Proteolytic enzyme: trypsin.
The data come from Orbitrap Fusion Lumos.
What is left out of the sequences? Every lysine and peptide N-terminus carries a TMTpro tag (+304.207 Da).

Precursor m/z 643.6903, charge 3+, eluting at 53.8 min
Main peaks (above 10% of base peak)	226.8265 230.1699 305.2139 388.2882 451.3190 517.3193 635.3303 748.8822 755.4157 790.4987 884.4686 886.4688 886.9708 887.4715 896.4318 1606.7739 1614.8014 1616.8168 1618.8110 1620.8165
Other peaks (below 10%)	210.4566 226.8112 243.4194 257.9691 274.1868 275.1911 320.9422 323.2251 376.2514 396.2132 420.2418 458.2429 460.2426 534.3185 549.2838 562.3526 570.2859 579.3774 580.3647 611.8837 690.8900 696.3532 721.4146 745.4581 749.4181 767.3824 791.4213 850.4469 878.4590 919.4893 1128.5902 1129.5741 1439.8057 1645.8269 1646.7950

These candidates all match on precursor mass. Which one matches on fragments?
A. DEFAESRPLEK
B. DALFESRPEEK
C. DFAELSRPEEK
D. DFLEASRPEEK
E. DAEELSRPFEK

Option A: DEFAESRPLEK.

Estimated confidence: 0.99
Ions assigned: 451.3190 y1 +K; 580.3647 y2 +E; 790.4987 y4 +PL; 517.3193 y6^2 +SR; 690.8900 y9^2 +FAE; 755.4157 y10^2 +E; 420.2418 b1 +D; 549.2838 b2 +E; 696.3532 b3 +F; 767.3824 b4 +A; 896.4318 b5 +E; 570.2859 b7^2 +SR; 562.3526 y2-H2O; 305.2139 intact tag